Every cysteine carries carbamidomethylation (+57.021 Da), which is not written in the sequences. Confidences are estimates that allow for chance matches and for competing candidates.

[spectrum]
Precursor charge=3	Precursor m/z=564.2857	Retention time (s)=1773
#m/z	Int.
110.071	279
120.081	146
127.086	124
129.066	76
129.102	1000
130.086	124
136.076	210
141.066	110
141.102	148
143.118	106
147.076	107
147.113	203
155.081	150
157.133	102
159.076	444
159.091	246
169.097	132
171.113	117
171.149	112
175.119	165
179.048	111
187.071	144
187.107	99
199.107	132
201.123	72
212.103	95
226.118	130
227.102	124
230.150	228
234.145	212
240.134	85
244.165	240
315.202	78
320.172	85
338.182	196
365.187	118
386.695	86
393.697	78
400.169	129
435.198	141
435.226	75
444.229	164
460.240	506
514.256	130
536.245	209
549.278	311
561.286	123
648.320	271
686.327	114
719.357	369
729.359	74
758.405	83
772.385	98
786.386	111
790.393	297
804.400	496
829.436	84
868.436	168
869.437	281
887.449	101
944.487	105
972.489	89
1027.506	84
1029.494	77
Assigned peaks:
y1 +K 147.113
y2 +S 234.145
y4 +PE 460.240
y5 +T 561.286
y6 +S 648.320
y7 +A 719.357
y8 +A 790.393
y9 +P 887.449
y9++ 444.229
b2 +VT 201.123
b3 +H 338.182
b5 +PN 549.278
b8 +PTG 804.400
b10 +PA 972.489
b15++ 729.359
y1-H2O 129.102
y1-NH3 130.086
y8-H2O 772.385
y8-H2O++ 386.695
y9-H2O 869.437
y9-H2O++ 435.226
y11-H2O 1027.506
y11-H2O++ 514.256
b3-H2O 320.172
b7-H2O++ 365.187
b8-H2O 786.386
b8-H2O++ 393.697
int. GP-CO 127.086
int. TG-H2O 141.066
int. PA-CO 141.102
int. GP 155.081
int. TG 159.076
int. PA 169.097
int. PT-CO 171.113
int. PT 199.107
int. PN 212.103
int. GPA 226.118
int. PE 227.102
int. PAA 240.134
H immonium 110.071
Suggested sequence: VTHPNPTGPAASTPESK 99%
Chemical formula: C72H115N21O26; Theoretical neutral mass: 1689.8322 Da; Error: +1.8 ppm; Species: Bos taurus; Cleavage: one end was not made by the enzyme; Order not shown by the fragments: V1-T2, P4-N5, P6-G8, P14-E15

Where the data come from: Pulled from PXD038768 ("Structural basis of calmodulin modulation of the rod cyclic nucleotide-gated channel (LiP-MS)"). Organism of origin: Bos taurus. The sample: material: rod outer segment membranes. The protease used was trypsin. Peptides were fragmented with HCD and the spectra were recorded on Orbitrap Exploris 480.